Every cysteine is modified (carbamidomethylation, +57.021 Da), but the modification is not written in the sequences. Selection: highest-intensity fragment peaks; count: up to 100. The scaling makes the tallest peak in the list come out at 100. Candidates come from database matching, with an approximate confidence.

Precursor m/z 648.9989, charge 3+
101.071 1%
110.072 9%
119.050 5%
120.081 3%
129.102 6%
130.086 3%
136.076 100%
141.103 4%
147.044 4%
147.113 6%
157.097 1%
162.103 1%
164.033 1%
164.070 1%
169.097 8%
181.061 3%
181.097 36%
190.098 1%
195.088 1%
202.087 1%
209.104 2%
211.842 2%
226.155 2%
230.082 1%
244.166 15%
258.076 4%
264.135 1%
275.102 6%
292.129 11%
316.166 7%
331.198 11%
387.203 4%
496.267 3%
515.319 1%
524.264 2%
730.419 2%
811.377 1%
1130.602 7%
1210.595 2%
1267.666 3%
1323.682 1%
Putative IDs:
  YQPAFAHGTELNTAISPK - 90%
Modifications: none | Calculated monoisotopic mass: 1943.9741 Da | Error: +0.4 ppm | Intensity explained: 75% | Order not fixed by the main ion series: Y1-Q2, P3-A6, G8-T13, A14-I15
Peak assignments:
  101.071 Imm-Q
  110.072 Imm-H
  120.081 Imm-F
  129.102 y1-H2O
  130.086 y1-NH3
  136.076 Imm-Y
  141.103 internal PA-CO
  147.113 y1
  157.097 y3-H2O^2+
  169.097 internal PA
  195.088 internal HG
  209.104 internal AH
  226.155 y2-H2O
  244.166 y2
  264.135 a2
  275.102 b2-NH3
  292.129 b2
  316.166 internal PAF
  331.198 y3
  387.203 internal PAFA
  515.319 y5
  524.264 internal PAFAH
  1130.602 y11
  1267.666 y12

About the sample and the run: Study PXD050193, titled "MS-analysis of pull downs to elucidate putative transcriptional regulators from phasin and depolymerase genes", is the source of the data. The analysed material came from Cupriavidus necator H16. Sample details: strain: Re2058/pCB113 (derived from H16); material: promoter pull-down eluate from crude protein extract; medium: mineral salts medium with canola oil and urea; treatment: promoter DNA pull-down. The enzyme used for digestion was trypsin. Mass spectrometer: Q Exactive HF. Fragments with a clear isotope pattern were recalculated as singly charged ions.